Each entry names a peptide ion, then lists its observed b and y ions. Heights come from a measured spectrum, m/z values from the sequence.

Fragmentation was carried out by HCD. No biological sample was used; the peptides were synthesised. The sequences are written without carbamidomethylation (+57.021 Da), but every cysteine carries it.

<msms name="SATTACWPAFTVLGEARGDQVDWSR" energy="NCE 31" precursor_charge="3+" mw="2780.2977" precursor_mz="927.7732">
<mzs>159.076 175.119 260.124 432.209 448.230 595.289 688.321 744.863 790.384 844.921 918.455 953.974 962.433 1002.500 1095.540 1167.545 1175.555 1189.571 1211.074 1261.598</mzs>
<intensities>7 10 4 2 23 2 3 3 11 4 7 3 3 100 26 3 31 2 13 7</intensities>
<assignment>"b2" "y1" "b3" "b5" "y3" "y10^2" "y12^2" "y13^2" "y6" "y15^2" "y16^2" "y17^2" "y8" "y18^2" "y19^2" "b22^2" "y20^2" "y10" "y21^2" "y22^2"</assignment>
</msms>

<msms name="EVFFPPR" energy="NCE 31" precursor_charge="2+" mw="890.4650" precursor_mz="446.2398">
<mzs>175.119 229.118 258.650 272.172 332.184 369.224 376.187 516.293 663.361 762.430</mzs>
<intensities>17 15 3 8 1 100 3 37 66 1</intensities>
<assignment>"y1" "b2" "y4^2" "y2" "y5^2" "y3" "b3" "y4" "y5" "y6"</assignment>
</msms>

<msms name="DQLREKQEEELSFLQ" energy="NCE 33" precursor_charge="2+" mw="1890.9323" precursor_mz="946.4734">
<mzs>147.076 244.093 260.160 357.177 407.229 449.741 494.261 513.278 514.262 578.783 607.345 642.321 643.305 699.847 736.388 743.363 768.389 770.416 816.897 873.439 888.960 898.474 1027.517 1156.559 1285.602 1398.686 1485.718</mzs>
<intensities>100 47 83 8 10 4 6 31 12 19 3 31 45 32 2 33 8 26 26 9 3 20 19 20 32 11 3</intensities>
<assignment>"y1" "b2" "y2" "b3" "y3" "b7^2" "y4" "b4" "b8^2" "b9^2" "y5" "b5" "b10^2" "b11^2" "y6" "b12^2" "y12^2" "b6" "b13^2" "b14^2" "y14^2" "b7" "b8" "b9" "b10" "b11" "b12"</assignment>
</msms>

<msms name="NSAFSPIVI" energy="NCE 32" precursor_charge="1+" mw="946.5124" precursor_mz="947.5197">
<mzs>132.102 202.082 231.170 273.119 344.254 420.188 441.307 507.220 528.339 604.273 717.357 816.425</mzs>
<intensities>2 90 58 100 4 30 83 25 14 10 13 5</intensities>
<assignment>"y1" "b2" "y2" "b3" "y3" "b4" "y4" "b5" "y5" "b6" "b7" "b8"</assignment>
</msms>

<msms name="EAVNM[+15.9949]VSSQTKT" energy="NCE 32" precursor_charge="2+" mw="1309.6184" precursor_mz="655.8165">
<mzs>120.066 201.087 248.160 300.155 349.208 414.198 449.221 477.267 506.242 555.777 561.234 564.299 651.331 660.302 750.399 897.435 1011.478 1110.546</mzs>
<intensities>5 71 35 11 29 5 2 12 14 5 10 32 100 6 66 33 74 19</intensities>
<assignment>"y1" "b2" "y2" "b3" "y3" "b4" "y8^2" "y4" "y9^2" "y10^2" "b5" "y5" "y6" "b6" "y7" "y8" "y9" "y10"</assignment>
</msms>

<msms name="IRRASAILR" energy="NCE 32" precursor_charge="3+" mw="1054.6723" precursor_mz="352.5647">
<mzs>175.119 201.147 213.650 249.169 288.203 292.685 328.204 384.746 393.751 401.287 441.288 472.324 559.356 584.363 630.393 655.400 768.484</mzs>
<intensities>100 3 23 4 71 8 28 41 27 57 16 43 32 3 21 7 6</intensities>
<assignment>"y1" "y3^2" "b3^2" "b4^2" "y2" "b5^2" "b6^2" "b7^2" "y7^2" "y3" "b8^2" "y4" "y5" "b5" "y6" "b6" "b7"</assignment>
</msms>

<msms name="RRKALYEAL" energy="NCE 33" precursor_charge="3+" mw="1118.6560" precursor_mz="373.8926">
<mzs>132.102 203.139 256.674 313.210 313.216 394.748 459.269 494.788 512.342 625.426 917.532</mzs>
<intensities>54 11 2 7 7 25 100 31 2 3 3</intensities>
<assignment>"y1" "y2" "b4^2" "b2" "b5^2" "b6^2" "b7^2" "b8^2" "b4" "b5" "b7"</assignment>
</msms>

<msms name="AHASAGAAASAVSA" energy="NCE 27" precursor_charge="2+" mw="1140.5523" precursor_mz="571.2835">
<mzs>177.087 276.155 319.156 354.675 398.191 433.709 483.244 526.760 566.268 637.305 708.342 795.374 866.411 965.480</mzs>
<intensities>100 19 19 30 65 28 42 97 18 33 37 53 88 82</intensities>
<assignment>"y2" "y3" "b8^2" "b9^2" "b10^2" "b11^2" "b12^2" "b13^2" "b7" "b8" "b9" "b10" "b11" "b12"</assignment>
</msms>

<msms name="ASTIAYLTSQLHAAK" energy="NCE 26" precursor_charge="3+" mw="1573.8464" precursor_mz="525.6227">
<mzs>147.113 159.076 218.150 260.124 289.187 334.198 373.208 377.714 426.246 428.238 444.245 484.780 539.330 566.311 601.830 658.372 667.389 708.896 752.412 754.421 855.468 968.552 1131.616 1202.653</mzs>
<intensities>5 15 5 5 9 1 4 4 14 14 1 22 8 40 100 35 6 22 11 21 37 17 6 7</intensities>
<assignment>"y1" "b2" "y2" "b3" "y3" "y6^2" "b4" "y7^2" "y4" "y8^2" "b5" "y9^2" "y5" "y10^2" "y11^2" "y12^2" "y6" "y13^2" "y14^2" "y7" "y8" "y9" "y10" "y11"</assignment>
</msms>